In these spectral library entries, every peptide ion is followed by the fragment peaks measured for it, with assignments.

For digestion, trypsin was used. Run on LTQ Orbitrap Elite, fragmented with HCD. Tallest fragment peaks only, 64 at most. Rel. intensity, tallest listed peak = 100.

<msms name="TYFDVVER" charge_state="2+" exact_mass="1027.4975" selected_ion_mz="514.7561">
<m_z>120.081 123.117 129.102 133.086 136.076 140.144 157.134 159.969 169.133 175.119 185.129 201.122 207.112 216.123 217.133 229.155 235.108 237.124 246.132 265.118 272.171 392.741 403.233 407.254 409.230 417.224 432.261 439.586 441.270 473.286 485.294 502.299 505.294 506.303 544.323 617.327 618.334 622.983 637.316 657.396 689.378 699.408 710.479 764.395 767.452 770.481 784.477 802.443 833.442 845.470</m_z>
<rel>34 14 16 12 20 14 15 9 10 27 17 15 16 10 17 49 9 100 19 21 10 10 11 17 13 20 11 12 75 15 11 28 17 18 20 28 35 11 33 16 41 12 14 84 18 10 19 16 23 35</rel>
<ion>"imm F" "" "" "" "imm Y" "" "" "" "" "y1" "" "" "" "" "" "" "" "a2" "" "b2" "" "" "y3" "" "" "" "" "" "" "" "" "y4" "" "" "" "y5" "" "" "" "" "" "" "" "y6" "" "" "" "" "" ""</ion>
</msms>
Probability: 0.98

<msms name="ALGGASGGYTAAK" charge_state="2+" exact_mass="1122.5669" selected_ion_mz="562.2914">
<m_z>120.081 129.102 130.087 132.076 136.076 140.144 141.067 141.103 145.098 147.112 149.045 157.133 158.093 171.113 173.093 175.119 181.099 183.077 183.149 185.129 186.088 196.313 197.165 198.124 200.103 204.135 242.151 257.124 258.146 271.142 294.182 299.171 333.265 339.203 390.235 403.228 446.704 449.132 475.000 480.259 483.727 506.241 517.243 517.758 531.761 540.270 545.232 553.290 553.771 595.287 631.338 658.982 667.344 704.308 714.343 723.338 742.361 754.367 760.385 769.331 878.397 882.438 923.446 939.456</m_z>
<rel>12 50 11 10 11 16 6 6 8 23 8 63 7 7 8 15 7 17 7 21 8 6 10 8 27 11 6 8 9 16 12 6 6 17 8 10 17 13 11 16 6 19 11 16 10 100 10 9 8 14 6 6 20 7 7 7 7 28 10 84 9 19 25 74</rel>
<ion>"" "y1-H2O" "y1-NH3" "" "imm Y" "" "" "" "" "y1" "" "a2" "" "" "" "" "" "" "" "b2" "int(GGA)" "" "" "" "" "" "b3" "" "" "" "" "b4" "" "" "y4" "" "" "" "" "" "" "" "" "y12-H2O++" "" "" "" "y5" "parent-NH3++" "" "" "" "y7" "" "" "" "" "y8" "" "" "" "y10" "" "y11"</ion>
</msms>
Probability: 0.99

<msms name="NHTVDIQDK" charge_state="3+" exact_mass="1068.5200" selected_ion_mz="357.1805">
<m_z>129.102 130.087 140.144 142.032 145.032 146.940 147.113 155.118 160.043 160.955 174.004 176.591 183.098 195.593 198.088 201.124 203.613 204.106 205.976 209.092 212.619 223.987 226.082 226.119 235.083 237.135 243.894 244.093 244.130 252.110 252.144 261.867 262.140 263.863 270.977 285.010 287.008 317.668 318.120 324.985 335.146 336.129 341.017 353.158 354.168 359.029 372.188 373.172 375.079 390.199 407.208 408.201 434.215 435.210 452.225 453.213 468.243 503.282 532.218 533.207 549.244 550.228 567.253 618.310</m_z>
<rel>35 22 6 10 28 10 32 5 20 5 7 15 15 5 5 28 5 7 13 4 45 7 14 5 23 4 7 14 6 79 6 24 44 6 5 16 72 6 6 8 25 12 26 42 9 95 48 100 8 43 5 6 22 10 18 8 7 31 10 7 15 23 77 24</rel>
<ion>"y1-H2O" "y1-NH3" "" "" "" "" "y1" "" "" "" "" "" "" "" "" "int(TV)" "" "" "" "" "" "" "" "" "b2-NH3" "" "" "int(QD)" "y2-H2O" "b2" "y4++" "" "y2" "" "" "" "" "" "" "" "b3-H2O" "b3-NH3" "" "b3" "" "" "y3-H2O" "y3-NH3" "" "y3" "" "" "b4-H2O" "" "b4" "b8-H2O++" "" "y4" "" "" "b5-H2O" "b5-NH3" "b5" "y5"</ion>
</msms>
Probability: 0.99

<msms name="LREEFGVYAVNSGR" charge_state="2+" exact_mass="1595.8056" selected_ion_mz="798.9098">
<m_z>120.081 129.102 136.076 147.113 175.119 244.093 253.166 270.191 277.156 376.224 423.197 513.272 513.775 528.279 574.459 607.413 610.084 633.309 640.245 649.557 651.639 659.820 661.004 677.849 682.333 688.887 692.613 694.528 696.467 698.135 710.799 714.623 714.757 726.884 734.880 735.750 736.527 739.289 740.116 740.263 747.395 766.376 770.382 777.894 779.367 789.898 790.410 790.900 866.445 867.459 868.448 922.477 946.445 966.436 1023.539 1069.542 1071.587 1090.490 1128.560 1129.549 1164.614 1198.586 1241.684 1327.630</m_z>
<rel>24 48 32 16 40 42 27 15 22 20 18 22 47 24 23 14 16 25 22 18 16 14 16 17 13 30 18 25 34 29 40 15 21 21 16 17 57 15 14 13 100 30 15 14 32 41 69 43 26 23 24 21 14 14 14 35 19 13 27 18 23 22 16 36</rel>
<ion>"imm F" "" "imm Y" "" "y1" "" "b2-NH3" "b2" "" "" "" "" "" "b4" "" "" "" "" "" "" "" "" "" "" "" "" "" "" "" "" "" "" "" "" "" "" "" "" "" "" "" "y7" "" "" "" "parent-H2O++" "" "" "" "" "" "y9" "" "" "" "y10" "" "" "" "" "b10" "y11" "" "y12"</ion>
</msms>
Probability: 0.99

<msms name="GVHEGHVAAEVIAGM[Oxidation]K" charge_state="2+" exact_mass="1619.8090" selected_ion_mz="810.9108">
<m_z>126.170 129.102 147.113 185.161 276.146 287.172 294.155 351.171 358.211 422.209 423.202 480.225 494.241 511.302 535.292 543.775 548.220 571.474 589.289 608.861 617.282 635.831 655.302 664.342 666.852 679.215 682.199 688.360 691.880 700.870 716.347 728.157 732.341 732.875 741.409 761.394 766.663 770.437 778.259 778.914 787.389 793.396 801.897 802.416 822.269 834.444 841.473 905.480 940.565 987.470 1004.552 1086.551 1087.540 1134.632 1135.652 1141.595 1198.641 1199.635 1200.620 1202.321 1263.678 1270.671 1327.669</m_z>
<rel>4 9 5 4 7 4 18 9 8 11 14 7 6 16 5 12 7 6 5 5 11 5 4 9 8 4 4 7 5 14 16 5 4 12 10 6 5 6 6 100 4 12 13 6 5 5 9 10 6 9 7 13 6 6 6 5 8 14 7 5 7 10 7</rel>
<ion>"" "a2" "y1" "" "b3-H2O" "y3-CH4SO" "b3" "y3" "y4-CH4SO" "y4" "b4" "b5" "b10++" "" "y5" "b11++" "" "" "a6" "" "b6" "b13++" "" "b14++" "" "" "" "a7" "" "y14-CH4SO++" "b7" "" "" "y14++" "" "" "" "" "" "parent-CH4SO++" "b8" "" "parent-H2O++" "parent-NH3++" "" "y8" "" "y9" "" "b10" "y10" "b11" "" "y12-CH4SO" "" "y11" "y12" "b12" "" "" "y13-CH4SO" "b13" "b14"</ion>
</msms>
Probability: 0.99

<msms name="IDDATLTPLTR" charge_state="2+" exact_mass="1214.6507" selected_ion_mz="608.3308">
<m_z>120.081 129.103 136.076 173.093 175.119 187.145 197.129 199.181 200.139 201.124 215.139 229.119 234.124 244.166 249.159 262.120 270.110 291.064 299.213 304.163 319.141 344.145 345.226 346.228 385.136 402.715 403.146 480.217 486.304 498.216 521.145 526.797 584.823 587.351 599.315 599.800 628.338 649.863 660.857 700.439 732.354 755.409 763.518 786.403 791.412 801.482 872.525 873.514 956.504 987.545 1052.565 1102.580 1145.091</m_z>
<rel>54 58 55 13 56 14 16 12 16 43 29 53 68 30 23 46 14 18 12 11 37 67 25 28 37 11 20 17 77 27 13 15 13 97 20 30 12 12 15 79 26 15 12 74 13 100 45 20 66 79 13 58 12</rel>
<ion>"" "" "" "int(AT)" "y1" "int(TL-CO)" "int(TL-H2O)" "" "" "a2" "int(TL)" "b2" "" "" "" "" "" "" "" "" "" "b3" "" "" "" "" "int(DDAT)" "" "y4" "b5-H2O" "" "" "" "y5" "" "" "" "" "" "y6" "" "" "" "" "" "y7" "y8" "" "" "y9" "" "y10" ""</ion>
</msms>
Probability: 0.99